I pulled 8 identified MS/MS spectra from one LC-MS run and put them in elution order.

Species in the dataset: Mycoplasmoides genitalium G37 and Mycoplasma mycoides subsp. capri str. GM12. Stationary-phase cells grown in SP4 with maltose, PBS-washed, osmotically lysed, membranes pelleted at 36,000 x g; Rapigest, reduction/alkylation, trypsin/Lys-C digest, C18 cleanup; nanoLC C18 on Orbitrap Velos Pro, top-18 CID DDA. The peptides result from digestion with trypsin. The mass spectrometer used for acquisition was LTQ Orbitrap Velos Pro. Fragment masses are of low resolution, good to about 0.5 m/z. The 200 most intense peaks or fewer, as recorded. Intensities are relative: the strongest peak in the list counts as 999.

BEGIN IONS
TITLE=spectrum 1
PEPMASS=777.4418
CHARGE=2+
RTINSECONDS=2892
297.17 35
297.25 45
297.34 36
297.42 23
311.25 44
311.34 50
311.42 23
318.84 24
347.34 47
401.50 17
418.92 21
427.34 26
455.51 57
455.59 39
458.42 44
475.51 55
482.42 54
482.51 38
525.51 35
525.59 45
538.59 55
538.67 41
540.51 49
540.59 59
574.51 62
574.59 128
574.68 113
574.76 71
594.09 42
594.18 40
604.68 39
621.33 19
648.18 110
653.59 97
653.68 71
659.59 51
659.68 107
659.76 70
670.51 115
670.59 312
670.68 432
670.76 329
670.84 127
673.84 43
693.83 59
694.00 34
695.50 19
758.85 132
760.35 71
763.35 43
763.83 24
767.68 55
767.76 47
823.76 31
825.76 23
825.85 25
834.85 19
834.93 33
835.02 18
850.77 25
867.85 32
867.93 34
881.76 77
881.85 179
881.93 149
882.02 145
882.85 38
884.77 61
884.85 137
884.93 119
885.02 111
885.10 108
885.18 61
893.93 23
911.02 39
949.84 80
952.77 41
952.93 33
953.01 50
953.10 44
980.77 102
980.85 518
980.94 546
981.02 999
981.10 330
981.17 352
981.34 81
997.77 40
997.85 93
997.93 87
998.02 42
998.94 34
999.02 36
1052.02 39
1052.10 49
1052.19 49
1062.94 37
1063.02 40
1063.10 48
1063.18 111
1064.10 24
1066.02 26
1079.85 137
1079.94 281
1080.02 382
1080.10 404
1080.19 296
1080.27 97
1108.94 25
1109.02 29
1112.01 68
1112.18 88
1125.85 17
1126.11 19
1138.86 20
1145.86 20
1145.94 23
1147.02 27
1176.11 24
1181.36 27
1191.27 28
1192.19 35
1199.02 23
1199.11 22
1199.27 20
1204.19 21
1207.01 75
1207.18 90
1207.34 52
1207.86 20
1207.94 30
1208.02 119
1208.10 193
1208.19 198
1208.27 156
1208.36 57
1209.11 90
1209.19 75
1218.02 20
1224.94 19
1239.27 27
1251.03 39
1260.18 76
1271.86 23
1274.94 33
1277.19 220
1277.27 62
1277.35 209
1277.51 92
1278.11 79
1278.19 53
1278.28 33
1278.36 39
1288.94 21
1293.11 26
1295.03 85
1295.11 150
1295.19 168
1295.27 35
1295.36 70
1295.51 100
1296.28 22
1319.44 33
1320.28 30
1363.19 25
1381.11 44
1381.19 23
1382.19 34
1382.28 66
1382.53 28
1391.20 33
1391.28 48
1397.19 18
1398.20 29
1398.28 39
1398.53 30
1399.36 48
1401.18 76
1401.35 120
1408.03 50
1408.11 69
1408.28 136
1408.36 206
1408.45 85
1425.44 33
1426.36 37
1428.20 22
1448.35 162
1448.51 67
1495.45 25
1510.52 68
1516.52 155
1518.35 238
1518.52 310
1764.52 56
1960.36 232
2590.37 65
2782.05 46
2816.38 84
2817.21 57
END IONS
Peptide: RQAVTNPNVVQSIK, 90%
Modifications: none
Calculated mass: 1552.8685 Da
Precursor mass error: +0.3 ppm
Source protein: Chaperone protein DnaK (dnaK, Q6MT06)
Neutral mass: 1552.869 Da
Residues whose order the peaks leave open: Q2-A3, T5-N6
Peaks accounted for:
455.59,b4
475.51,y4
538.59,b5-H2O
574.59,y5
648.18,b12²⁺
653.59,b6-NH3
670.68,b6
673.84,y6
767.68,b7
867.93,y8-NH3
881.85,b8
884.85,y8
952.93,a9
981.02,b9
1063.02,b10-NH3
1080.02,b10
1199.02,y11
1208.10,b11
1295.11,b12
1381.11,y13-NH3
1391.20,b13-NH3
1398.20,y13
1408.11,b13

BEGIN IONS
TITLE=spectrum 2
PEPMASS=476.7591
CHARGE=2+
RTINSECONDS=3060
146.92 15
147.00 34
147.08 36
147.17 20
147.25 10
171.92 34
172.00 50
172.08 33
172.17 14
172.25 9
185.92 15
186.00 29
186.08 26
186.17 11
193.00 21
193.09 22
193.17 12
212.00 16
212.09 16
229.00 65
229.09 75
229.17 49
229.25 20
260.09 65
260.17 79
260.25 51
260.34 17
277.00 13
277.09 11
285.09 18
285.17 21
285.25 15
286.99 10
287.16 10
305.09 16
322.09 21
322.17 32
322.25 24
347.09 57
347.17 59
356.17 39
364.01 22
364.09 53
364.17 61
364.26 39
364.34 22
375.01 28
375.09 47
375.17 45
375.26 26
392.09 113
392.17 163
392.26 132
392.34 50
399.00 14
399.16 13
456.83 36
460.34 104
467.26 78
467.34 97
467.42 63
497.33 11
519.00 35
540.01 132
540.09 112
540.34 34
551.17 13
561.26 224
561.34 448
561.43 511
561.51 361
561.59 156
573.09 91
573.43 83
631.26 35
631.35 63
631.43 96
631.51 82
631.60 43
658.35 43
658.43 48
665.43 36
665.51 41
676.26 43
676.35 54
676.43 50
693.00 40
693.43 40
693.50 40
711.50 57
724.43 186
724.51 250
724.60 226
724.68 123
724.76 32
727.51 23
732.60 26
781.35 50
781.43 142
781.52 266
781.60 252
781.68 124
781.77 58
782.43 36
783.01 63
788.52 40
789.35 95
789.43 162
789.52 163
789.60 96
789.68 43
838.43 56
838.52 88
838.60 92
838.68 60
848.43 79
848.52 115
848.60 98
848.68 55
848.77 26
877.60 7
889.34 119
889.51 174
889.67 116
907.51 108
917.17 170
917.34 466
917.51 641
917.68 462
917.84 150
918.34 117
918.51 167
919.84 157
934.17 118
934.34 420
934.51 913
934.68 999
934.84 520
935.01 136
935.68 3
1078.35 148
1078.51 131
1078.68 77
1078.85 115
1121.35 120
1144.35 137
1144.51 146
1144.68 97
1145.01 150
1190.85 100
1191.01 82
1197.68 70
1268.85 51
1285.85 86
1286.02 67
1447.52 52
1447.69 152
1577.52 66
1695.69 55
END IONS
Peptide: NGGYTSILK, 90%
Modifications: none
Calculated mass: 951.5025 Da
Precursor mass error: +1.2 ppm
Source protein: Large ribosomal subunit protein bL17 (rplQ, Q6MSQ0)
Neutral mass: 951.504 Da
Residues whose order the peaks leave open: S6-I7
Peaks accounted for:
147.08,y1
172.00,b2
229.09,b3
260.17,y2
364.26,a4
375.17,b4-NH3
392.17,b4
460.34,y4
561.43,y5
665.43,a7
676.35,b7-NH3
693.43,b7
724.51,y6
781.52,y7
788.52,b8-H2O
789.52,b8-NH3
838.60,y8

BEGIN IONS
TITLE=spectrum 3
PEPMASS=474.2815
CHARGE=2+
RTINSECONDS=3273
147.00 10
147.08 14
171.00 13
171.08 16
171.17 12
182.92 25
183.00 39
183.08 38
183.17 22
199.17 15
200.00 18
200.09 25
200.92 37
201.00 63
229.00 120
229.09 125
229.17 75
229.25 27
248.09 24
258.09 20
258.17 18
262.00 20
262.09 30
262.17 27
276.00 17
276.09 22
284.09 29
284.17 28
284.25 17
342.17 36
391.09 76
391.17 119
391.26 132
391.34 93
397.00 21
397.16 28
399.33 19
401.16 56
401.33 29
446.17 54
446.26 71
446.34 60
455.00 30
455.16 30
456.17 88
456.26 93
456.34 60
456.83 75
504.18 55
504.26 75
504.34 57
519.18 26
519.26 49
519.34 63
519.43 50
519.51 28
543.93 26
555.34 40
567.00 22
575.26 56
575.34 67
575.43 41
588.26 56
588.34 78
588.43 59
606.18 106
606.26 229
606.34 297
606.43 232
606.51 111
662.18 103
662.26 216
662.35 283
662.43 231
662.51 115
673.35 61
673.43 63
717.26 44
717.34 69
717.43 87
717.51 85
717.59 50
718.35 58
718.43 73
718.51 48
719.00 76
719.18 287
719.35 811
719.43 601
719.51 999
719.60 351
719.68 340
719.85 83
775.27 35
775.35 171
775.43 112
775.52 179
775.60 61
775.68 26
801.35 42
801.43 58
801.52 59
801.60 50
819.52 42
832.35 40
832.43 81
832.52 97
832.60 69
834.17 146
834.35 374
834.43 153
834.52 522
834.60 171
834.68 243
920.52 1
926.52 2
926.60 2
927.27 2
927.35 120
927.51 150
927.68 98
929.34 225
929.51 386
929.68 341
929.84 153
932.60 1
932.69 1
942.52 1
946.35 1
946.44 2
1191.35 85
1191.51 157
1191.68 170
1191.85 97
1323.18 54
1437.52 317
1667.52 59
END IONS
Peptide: IDLSKPFK, 90%
Modifications: none
Calculated mass: 946.5488 Da
Precursor mass error: -0.3 ppm
Source protein: Lysine--tRNA ligase (lysS, Q6MUG2)
Neutral mass: 946.548 Da
Residues whose order the peaks leave open: P6-F7
Peaks accounted for:
147.08,y1
229.09,b2
342.17,b3
391.26,y3
519.34,y4
588.34,y5-H2O
606.34,y5
719.51,y6
801.52,b7
834.52,y7

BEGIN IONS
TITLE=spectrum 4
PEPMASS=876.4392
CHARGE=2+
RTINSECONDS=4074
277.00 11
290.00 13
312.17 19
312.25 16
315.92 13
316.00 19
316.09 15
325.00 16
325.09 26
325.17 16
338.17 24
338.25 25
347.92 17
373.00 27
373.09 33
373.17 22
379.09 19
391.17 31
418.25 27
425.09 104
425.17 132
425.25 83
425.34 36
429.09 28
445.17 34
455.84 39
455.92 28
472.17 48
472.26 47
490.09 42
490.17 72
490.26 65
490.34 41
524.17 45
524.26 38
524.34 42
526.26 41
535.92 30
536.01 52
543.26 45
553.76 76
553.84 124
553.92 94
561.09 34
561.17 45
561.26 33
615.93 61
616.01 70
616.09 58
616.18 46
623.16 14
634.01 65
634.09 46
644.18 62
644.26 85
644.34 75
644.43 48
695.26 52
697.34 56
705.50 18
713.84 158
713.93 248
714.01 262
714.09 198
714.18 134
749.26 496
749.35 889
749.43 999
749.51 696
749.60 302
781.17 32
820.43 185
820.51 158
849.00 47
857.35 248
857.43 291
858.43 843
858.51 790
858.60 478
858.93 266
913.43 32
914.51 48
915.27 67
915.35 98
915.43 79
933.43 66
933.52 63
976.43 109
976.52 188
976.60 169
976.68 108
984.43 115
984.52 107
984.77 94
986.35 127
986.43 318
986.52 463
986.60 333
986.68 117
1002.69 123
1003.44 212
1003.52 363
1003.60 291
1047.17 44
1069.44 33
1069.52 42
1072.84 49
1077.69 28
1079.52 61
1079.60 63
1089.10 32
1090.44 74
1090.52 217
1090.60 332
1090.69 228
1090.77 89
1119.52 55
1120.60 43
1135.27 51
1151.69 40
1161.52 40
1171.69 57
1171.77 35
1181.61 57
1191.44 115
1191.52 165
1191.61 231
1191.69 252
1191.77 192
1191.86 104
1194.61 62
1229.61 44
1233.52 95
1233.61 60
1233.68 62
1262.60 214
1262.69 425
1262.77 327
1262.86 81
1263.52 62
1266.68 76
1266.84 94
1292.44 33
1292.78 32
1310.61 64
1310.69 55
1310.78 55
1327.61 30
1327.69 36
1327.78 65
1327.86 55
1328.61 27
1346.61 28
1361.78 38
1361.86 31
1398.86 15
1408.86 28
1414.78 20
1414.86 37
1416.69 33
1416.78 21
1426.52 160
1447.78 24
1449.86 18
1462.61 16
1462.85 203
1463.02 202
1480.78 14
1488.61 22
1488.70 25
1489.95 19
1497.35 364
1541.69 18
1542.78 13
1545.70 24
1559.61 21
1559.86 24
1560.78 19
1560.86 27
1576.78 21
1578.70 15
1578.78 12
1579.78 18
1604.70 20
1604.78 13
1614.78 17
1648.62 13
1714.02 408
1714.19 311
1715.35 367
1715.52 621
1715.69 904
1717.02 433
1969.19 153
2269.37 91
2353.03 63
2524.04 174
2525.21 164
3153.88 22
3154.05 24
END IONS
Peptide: EFNVATNVGAPQVSYR, 90%
Modifications: none
Calculated mass: 1750.8638 Da
Precursor mass error: -0.0 ppm
Source protein: Elongation factor G (fusA, Q6MU82)
Neutral mass: 1750.864 Da
Residues whose order the peaks leave open: E1-N3, V8-G9, P11-Q12, Y15-R16
Peaks accounted for:
338.25,y2
373.09,b3-H2O
391.17,b3
425.17,y3
472.17,b4-H2O
490.17,b4
524.17,y4
543.26,b5-H2O
561.17,b5
644.26,b6-H2O
749.43,y6
820.43,y7
857.43,b8-H2O
858.43,b8-NH3
914.51,b9-H2O
915.35,b9-NH3
976.52,y9
986.52,b10-NH3
1003.52,b10
1090.60,y10
1191.69,y11
1262.69,y12
1310.61,b13-NH3
1327.78,b13
1361.78,y13
1414.86,b14
1559.86,b15-H2O
1560.86,b15-NH3

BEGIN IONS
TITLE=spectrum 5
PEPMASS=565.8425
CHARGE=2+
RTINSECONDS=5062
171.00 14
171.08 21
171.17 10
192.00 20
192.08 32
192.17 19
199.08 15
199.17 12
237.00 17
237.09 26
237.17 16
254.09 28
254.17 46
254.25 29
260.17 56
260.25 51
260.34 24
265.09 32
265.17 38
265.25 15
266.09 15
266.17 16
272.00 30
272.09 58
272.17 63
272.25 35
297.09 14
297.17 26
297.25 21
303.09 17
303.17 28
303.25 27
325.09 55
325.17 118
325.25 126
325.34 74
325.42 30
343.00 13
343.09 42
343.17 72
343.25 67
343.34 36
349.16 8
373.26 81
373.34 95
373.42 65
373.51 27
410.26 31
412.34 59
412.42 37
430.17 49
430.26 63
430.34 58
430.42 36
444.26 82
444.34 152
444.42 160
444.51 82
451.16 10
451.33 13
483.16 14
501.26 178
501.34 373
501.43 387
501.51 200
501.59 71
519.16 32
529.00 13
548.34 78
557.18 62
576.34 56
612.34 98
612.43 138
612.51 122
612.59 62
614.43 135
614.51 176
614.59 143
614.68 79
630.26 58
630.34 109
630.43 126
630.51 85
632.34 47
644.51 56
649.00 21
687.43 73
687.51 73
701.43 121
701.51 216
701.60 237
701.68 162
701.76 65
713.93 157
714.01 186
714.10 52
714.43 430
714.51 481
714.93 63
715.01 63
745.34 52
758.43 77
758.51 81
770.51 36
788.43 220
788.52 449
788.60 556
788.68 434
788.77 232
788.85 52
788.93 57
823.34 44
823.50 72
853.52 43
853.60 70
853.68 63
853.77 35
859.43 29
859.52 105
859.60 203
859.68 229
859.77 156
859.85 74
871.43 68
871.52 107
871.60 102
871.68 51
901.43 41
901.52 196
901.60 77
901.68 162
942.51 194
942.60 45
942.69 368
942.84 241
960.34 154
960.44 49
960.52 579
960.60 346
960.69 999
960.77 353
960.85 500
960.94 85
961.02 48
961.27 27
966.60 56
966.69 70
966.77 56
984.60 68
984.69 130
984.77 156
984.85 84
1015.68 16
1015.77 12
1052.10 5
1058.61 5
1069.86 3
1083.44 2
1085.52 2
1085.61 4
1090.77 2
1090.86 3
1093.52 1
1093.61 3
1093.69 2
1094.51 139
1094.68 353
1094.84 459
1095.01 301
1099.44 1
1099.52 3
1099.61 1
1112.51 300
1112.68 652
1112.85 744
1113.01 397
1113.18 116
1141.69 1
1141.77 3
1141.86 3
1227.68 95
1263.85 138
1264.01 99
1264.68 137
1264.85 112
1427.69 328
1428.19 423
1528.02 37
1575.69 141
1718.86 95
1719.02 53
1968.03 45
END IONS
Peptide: GITASSIGALLK, 90%
Modifications: none
Calculated mass: 1129.6707 Da
Precursor mass error: -0.2 ppm
Source protein: CTP synthase (pyrG, Q6MUA3)
Neutral mass: 1129.670 Da
Residues whose order the peaks leave open: G1-I2
Peaks accounted for:
171.08,b2
254.17,b3-H2O
260.17,y2
272.17,b3
325.25,b4-H2O
343.17,b4
373.34,y3
412.34,b5-H2O
430.26,b5
444.42,y4
501.43,y5
612.43,b7-H2O
614.51,y6
630.43,b7
687.51,b8
701.60,y7
758.51,b9
770.51,y8-H2O
788.60,y8
853.60,b10-H2O
859.68,y9
871.52,b10
942.60,y10-H2O
960.69,y10
966.69,b11-H2O
984.77,b11

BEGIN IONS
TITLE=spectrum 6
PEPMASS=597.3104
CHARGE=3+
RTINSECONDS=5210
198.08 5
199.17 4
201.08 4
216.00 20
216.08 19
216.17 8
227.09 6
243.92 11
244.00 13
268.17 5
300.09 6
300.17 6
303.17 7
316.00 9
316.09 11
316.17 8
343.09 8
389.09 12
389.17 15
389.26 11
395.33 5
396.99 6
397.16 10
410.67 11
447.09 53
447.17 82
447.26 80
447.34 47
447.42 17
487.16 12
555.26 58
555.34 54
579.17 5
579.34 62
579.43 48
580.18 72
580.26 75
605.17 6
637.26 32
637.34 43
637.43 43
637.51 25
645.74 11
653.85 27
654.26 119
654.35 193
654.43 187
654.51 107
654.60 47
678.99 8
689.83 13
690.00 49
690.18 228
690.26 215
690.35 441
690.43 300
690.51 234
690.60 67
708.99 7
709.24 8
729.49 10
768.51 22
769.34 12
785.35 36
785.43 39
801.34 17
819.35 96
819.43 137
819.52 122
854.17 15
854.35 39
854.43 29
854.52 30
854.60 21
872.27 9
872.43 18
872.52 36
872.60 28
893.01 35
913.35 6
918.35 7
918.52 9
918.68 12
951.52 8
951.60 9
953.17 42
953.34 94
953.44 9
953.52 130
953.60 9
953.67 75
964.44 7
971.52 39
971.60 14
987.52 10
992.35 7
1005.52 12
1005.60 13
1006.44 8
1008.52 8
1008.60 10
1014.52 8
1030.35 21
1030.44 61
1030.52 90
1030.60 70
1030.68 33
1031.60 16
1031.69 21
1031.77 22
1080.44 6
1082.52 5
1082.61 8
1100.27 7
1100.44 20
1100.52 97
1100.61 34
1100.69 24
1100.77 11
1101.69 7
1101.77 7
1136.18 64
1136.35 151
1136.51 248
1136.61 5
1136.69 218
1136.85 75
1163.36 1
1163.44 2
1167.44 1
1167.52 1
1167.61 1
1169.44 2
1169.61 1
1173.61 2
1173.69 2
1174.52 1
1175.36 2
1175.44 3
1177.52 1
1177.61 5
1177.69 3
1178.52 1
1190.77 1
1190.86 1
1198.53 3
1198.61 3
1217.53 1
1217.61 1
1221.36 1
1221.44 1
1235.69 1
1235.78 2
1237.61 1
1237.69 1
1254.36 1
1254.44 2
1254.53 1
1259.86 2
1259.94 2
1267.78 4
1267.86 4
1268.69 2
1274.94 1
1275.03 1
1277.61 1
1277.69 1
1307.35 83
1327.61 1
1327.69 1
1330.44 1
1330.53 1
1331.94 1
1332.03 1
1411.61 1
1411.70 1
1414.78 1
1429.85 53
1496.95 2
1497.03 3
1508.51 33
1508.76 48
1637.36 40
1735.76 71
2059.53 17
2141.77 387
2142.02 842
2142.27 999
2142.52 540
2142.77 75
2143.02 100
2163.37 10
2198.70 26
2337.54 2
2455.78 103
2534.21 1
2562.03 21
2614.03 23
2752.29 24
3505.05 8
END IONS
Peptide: LDNVLVMSVEPGFGGQK, 90%
Modifications: none
Calculated mass: 1788.9080 Da
Precursor mass error: +0.8 ppm
Source protein: Ribulose-phosphate 3-epimerase (rpe, A0AAE2EJ08)
Neutral mass: 1788.909 Da
Residues whose order the peaks leave open: L1-L5, P11-K17
Peaks accounted for:
555.26,b5
637.34,b6-NH3
654.35,b6
690.35,y7
768.51,b7-NH3
769.34,b7-NH3 13C
785.43,b7
819.43,y8
854.35,b8-H2O
872.52,b8
953.52,b9-H2O
971.52,b9
1100.52,b10
1136.51,y11
1429.85,y14-H2O

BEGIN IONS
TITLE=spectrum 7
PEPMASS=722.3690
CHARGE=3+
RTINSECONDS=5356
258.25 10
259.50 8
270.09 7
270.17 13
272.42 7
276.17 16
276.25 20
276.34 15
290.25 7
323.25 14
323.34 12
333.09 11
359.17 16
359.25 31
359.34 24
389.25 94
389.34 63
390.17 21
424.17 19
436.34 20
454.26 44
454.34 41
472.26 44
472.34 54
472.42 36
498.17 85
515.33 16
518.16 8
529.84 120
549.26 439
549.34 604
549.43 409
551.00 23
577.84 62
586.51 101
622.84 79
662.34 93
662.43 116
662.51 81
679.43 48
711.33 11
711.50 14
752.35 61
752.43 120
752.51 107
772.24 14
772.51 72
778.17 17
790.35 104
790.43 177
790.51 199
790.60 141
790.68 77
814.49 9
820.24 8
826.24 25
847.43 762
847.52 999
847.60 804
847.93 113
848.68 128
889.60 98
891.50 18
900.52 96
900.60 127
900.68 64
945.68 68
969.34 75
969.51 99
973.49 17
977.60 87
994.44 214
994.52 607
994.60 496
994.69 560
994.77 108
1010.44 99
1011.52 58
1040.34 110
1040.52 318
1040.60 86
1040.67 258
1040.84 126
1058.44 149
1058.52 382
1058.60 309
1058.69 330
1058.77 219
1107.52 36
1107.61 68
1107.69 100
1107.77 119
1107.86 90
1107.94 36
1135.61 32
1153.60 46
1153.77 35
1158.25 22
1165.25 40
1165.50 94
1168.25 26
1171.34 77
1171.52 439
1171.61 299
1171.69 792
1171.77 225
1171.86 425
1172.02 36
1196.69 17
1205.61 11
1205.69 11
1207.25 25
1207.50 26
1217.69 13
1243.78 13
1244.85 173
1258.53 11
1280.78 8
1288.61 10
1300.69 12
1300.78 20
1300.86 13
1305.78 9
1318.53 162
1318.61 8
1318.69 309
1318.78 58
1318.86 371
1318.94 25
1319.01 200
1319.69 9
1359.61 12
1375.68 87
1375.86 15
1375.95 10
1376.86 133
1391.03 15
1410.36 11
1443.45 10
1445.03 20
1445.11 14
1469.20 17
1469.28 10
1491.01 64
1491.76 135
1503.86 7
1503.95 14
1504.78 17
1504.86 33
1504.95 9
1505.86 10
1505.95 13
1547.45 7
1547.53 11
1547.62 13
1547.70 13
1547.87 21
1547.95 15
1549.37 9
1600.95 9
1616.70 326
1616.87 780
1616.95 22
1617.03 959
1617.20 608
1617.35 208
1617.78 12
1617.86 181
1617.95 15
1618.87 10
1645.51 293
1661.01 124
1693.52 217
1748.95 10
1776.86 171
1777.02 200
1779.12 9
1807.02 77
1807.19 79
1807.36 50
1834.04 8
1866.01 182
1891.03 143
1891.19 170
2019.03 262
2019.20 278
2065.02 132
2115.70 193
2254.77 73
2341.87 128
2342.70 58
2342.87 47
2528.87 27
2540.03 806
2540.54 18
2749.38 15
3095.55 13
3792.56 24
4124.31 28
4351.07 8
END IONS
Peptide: IASSIGDQQSALFGQLC[Carbamidomethyl]LEK, 99%
Modifications: carbamidomethylation on C17
Calculated mass: 2164.0834 Da
Precursor mass error: +0.8 ppm
Source protein: Glycerol kinase (glpK, Q6MTY7)
Neutral mass: 2164.085 Da
Residues whose order the peaks leave open: I1-S4, G6-Q9, S10-A11
Peaks accounted for:
359.25,b4
389.25,y3
454.26,b5-H2O
472.34,b5
498.17,y8²⁺
529.84,b11²⁺
549.34,y4
586.51,b12²⁺
662.43,y5
679.43,b14-H2O²⁺
752.43,b15²⁺ or y13-H2O²⁺
790.51,y6
847.52,y7
900.60,b9
945.68,b18²⁺
969.51,b10-H2O
977.60,y8-NH3
994.52,y8
1010.44,b19²⁺
1040.52,b11-H2O
1058.52,b11
1107.77,y9
1153.60,b12-H2O
1171.69,b12
1300.78,b13-H2O
1318.86,b13
1375.68,b14
1376.86,y12-NH3
1504.86,y13-NH3
1617.03,b16
1777.02,b17
1807.19,y16
2019.20,b19

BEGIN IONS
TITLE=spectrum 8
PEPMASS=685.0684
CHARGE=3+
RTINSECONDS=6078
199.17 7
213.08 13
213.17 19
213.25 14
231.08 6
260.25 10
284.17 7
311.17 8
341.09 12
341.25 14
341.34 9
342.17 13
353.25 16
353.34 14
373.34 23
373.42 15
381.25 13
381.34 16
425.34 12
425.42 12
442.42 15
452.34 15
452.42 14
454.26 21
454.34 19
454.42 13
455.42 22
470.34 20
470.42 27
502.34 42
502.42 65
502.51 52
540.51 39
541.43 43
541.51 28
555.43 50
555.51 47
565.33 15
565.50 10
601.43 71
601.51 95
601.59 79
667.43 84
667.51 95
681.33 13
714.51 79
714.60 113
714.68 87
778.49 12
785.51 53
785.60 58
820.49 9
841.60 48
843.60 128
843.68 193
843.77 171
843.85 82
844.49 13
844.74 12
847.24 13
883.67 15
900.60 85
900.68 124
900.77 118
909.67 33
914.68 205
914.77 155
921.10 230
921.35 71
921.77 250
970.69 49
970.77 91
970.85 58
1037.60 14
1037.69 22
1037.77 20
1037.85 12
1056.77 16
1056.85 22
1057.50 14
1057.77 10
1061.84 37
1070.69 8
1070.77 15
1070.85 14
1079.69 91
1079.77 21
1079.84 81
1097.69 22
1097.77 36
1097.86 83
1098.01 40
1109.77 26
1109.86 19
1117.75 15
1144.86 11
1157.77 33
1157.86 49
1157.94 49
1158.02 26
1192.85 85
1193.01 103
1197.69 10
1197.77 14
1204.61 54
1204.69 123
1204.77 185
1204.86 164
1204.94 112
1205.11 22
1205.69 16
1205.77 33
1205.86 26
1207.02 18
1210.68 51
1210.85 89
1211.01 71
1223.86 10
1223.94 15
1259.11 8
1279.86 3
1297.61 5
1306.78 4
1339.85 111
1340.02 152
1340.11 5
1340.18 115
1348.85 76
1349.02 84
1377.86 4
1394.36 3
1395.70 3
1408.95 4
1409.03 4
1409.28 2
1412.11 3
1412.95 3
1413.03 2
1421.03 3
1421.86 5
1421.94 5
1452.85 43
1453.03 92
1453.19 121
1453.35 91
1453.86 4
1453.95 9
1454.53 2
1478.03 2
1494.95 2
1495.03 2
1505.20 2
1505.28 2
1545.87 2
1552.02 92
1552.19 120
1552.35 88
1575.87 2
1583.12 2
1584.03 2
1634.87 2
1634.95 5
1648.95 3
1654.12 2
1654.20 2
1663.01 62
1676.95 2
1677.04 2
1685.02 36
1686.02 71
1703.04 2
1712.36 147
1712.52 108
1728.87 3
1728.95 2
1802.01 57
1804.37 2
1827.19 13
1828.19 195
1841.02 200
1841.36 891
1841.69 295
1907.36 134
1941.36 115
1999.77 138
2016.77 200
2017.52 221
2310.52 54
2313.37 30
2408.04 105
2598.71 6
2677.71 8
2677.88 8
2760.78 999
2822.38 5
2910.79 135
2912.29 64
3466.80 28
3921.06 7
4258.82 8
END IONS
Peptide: IVESRPINSTLELVEIIK, 90%
Modifications: none
Calculated mass: 2052.1831 Da
Precursor mass error: +0.2 ppm
Source protein: Ribosomal RNA small subunit methyltransferase H (rsmH, P62473)
Neutral mass: 2052.183 Da
Residues whose order the peaks leave open: S4-N8, S9-T10
Peaks accounted for:
373.34,y3
455.42,b8²⁺
502.42,y4
540.51,b10-H2O²⁺
601.51,y5
714.60,y6
843.68,y7
909.67,b8
921.10,y16²⁺
970.77,y17²⁺
1079.84,b10-H2O
1097.86,b10
1193.01,b11-H2O
1210.85,b11
1340.02,b12
1453.19,b13
1552.19,b14
1712.36,y15
1841.36,y16
1907.36,b17